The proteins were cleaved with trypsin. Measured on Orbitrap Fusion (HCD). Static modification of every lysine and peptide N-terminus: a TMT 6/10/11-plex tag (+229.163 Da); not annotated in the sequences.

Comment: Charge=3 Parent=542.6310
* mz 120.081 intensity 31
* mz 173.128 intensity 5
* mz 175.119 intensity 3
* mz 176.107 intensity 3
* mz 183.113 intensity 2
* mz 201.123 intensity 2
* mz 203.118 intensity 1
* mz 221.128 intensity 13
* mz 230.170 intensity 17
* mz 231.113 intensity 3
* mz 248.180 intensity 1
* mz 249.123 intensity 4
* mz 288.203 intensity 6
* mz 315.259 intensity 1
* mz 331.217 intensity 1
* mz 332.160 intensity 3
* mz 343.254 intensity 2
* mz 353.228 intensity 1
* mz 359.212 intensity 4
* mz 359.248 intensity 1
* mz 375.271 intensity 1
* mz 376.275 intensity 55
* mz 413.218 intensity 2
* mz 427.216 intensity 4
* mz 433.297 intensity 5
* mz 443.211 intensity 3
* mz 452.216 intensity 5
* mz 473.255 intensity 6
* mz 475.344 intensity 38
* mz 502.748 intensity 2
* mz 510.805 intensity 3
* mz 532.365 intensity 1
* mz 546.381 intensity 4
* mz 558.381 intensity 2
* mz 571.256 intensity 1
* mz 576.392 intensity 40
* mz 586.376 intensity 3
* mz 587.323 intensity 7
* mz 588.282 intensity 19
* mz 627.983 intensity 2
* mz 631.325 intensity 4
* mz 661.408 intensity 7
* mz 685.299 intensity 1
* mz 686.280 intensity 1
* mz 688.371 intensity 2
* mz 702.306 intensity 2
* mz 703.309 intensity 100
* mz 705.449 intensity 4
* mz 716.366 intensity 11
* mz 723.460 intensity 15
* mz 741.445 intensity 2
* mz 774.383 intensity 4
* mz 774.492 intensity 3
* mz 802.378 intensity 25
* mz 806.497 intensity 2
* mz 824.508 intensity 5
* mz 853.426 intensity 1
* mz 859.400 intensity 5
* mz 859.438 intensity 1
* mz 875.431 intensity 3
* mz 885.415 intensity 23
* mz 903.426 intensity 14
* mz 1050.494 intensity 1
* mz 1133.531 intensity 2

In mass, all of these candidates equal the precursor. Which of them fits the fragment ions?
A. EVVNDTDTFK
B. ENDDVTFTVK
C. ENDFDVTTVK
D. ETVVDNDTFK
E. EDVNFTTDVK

ENDDVTFTVK, choice B.

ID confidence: firm
Labelled peaks: 120.081 -> imm(F) | 173.128 -> internal VT-CO | 183.113 -> internal VT-H2O | 201.123 -> internal VT | 221.128 -> internal TF-CO | 230.170 -> whole tag | 231.113 -> internal TF-H2O | 249.123 -> internal TF | 331.217 -> a1+ | 353.228 -> y4-H2O++ | 359.212 -> b1+ | 359.248 -> y1-NH3+ | 376.275 -> y1+ | 473.255 -> b2+ | 475.344 -> y2+ | 510.805 -> y7-H2O++ | 558.381 -> y3-H2O+ | 571.256 -> b3-NH3+ | 576.392 -> y3+ | 588.282 -> b3+ | 685.299 -> b4-H2O+ | 686.280 -> b4-NH3+ | 703.309 -> b4+ | 705.449 -> y4-H2O+ | 723.460 -> y4+ | 774.383 -> a5+ | 802.378 -> b5+ | 806.497 -> y5-H2O+ | 824.508 -> y5+ | 875.431 -> a6+ | 885.415 -> b6-H2O+ | 903.426 -> b6+ | 1050.494 -> b7+ | 1133.531 -> b8-H2O+